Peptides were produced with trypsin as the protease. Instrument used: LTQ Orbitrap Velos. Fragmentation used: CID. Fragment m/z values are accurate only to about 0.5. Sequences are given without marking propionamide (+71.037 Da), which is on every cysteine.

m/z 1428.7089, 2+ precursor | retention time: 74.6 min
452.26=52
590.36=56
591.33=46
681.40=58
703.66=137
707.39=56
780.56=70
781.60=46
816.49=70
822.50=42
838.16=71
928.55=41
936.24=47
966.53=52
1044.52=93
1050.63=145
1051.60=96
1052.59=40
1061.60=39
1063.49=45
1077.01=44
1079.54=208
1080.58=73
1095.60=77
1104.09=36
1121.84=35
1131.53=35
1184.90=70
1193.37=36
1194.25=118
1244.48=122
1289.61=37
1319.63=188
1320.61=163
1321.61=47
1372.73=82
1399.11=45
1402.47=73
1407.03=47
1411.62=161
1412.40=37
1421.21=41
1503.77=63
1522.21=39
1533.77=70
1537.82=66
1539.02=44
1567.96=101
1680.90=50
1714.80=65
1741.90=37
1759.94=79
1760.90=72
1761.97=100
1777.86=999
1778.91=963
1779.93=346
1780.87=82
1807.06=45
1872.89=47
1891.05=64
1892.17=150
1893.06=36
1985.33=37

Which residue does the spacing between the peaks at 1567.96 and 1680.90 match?
That is a gap of 112.94, so it matches leucine or isoleucine (L/I) (residue mass 113.08).

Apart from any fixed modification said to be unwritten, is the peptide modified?
Yes, this peptide has oxidation on M12.

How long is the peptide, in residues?
A total of 25 residues.

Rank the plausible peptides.
IQEVYFGELPLM(ox)TPTASFIINGDER (confidence 99%)

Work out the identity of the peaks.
{"452.26": "b4-H2O", "590.36": "y5", "703.66": "y6", "780.56": "b6", "816.49": "y7", "966.53": "b8", "1050.63": "y9", "1061.60": "b9-H2O", "1079.54": "b9", "1080.58": "b9 13C", "1121.84": "y10", "1194.25": "y21++", "1289.61": "b11", "1319.63": "y12", "1320.61": "y12 13C", "1537.82": "b13", "1567.96": "y14", "1680.90": "y15", "1759.94": "y16-H2O", "1777.86": "y16", "1778.91": "y16 13C", "1807.06": "b16", "1872.89": "y17-H2O", "1891.05": "y17"}